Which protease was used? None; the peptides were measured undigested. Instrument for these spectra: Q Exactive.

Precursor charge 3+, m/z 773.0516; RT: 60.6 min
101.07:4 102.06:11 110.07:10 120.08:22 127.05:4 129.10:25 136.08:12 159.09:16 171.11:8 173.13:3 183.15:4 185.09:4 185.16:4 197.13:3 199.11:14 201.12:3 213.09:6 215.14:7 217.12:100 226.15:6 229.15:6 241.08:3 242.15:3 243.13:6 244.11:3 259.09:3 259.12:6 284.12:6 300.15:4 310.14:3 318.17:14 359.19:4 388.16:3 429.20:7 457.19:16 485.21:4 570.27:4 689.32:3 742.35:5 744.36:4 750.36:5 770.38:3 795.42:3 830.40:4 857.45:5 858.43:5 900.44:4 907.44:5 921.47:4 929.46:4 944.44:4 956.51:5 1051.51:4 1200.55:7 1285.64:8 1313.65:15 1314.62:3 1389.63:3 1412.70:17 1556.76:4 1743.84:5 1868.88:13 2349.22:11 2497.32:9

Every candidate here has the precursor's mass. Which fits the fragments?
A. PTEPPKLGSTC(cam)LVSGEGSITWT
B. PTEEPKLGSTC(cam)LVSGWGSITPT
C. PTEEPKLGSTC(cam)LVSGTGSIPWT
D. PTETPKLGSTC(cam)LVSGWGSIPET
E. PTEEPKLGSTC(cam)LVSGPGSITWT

Final answer: B, PTEEPKLGSTC(cam)LVSGWGSITPT. The counts of b and y ions that match are 1 for A, 11 for B, 8 for C, 3 for D and 8 for E.

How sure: 99%
Identified fragments:
217.12: y2
318.17: y3
199.11: b2
457.19: b4
795.42: b7
1200.55: b11
1313.65: b12
1412.70: b13
750.36: b14²⁺
1556.76: b15
900.44: b17²⁺
102.06: y1-H2O
1051.51: y20-NH3²⁺
310.14: b3-H2O
921.47: b9-H2O
1868.88: b18-H2O
171.11: a2
300.15: a3
429.20: a4
1285.64: a12
173.13: int(SI-CO)
197.13: int(IT-H2O)
201.12: int(SI)
215.14: int(IT)
226.15: int(PK)
241.08: int(EE-H2O)
244.11: int(GW)
259.09: int(EE)
359.19: int(LGST)
159.09: immonium W